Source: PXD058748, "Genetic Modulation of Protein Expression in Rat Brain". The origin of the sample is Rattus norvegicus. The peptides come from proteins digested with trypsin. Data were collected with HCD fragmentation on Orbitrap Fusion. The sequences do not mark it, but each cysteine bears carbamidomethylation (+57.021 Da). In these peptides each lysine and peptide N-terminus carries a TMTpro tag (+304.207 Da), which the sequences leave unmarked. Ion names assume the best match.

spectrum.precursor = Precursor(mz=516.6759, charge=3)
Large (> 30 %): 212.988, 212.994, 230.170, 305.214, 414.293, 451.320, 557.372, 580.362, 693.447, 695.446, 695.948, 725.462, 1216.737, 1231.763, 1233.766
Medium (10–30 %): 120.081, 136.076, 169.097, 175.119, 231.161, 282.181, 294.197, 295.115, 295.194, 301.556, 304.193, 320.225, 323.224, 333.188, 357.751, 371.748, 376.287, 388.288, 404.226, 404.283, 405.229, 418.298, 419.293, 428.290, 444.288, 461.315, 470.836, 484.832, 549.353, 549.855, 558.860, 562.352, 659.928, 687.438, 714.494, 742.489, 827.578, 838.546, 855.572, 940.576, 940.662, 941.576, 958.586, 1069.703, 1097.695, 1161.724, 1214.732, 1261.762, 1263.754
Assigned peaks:
451.320 → y1
580.362 → y2
693.447 → y3
461.315 → b1
231.161 → b1++
742.489 → b4
371.748 → b4++
855.572 → b5
428.290 → b5++
484.832 → b6++
1097.695 → b7
549.353 → b7++
562.352 → y2-H2O
1069.703 → y7-H2O
557.372 → b2-NH3
725.462 → b4-NH3
838.546 → b5-NH3
714.494 → a4
827.578 → a5
282.181 → int LPA
305.214 → whole tag
549.855 → b7++ 13C
Best match: RLPALLEK
How sure: firm
Other contenders: none found
Calculated monoisotopic mass: 1547.0056 Da
Precursor error: +0.2 ppm
Neutral mass: 1547.006 Da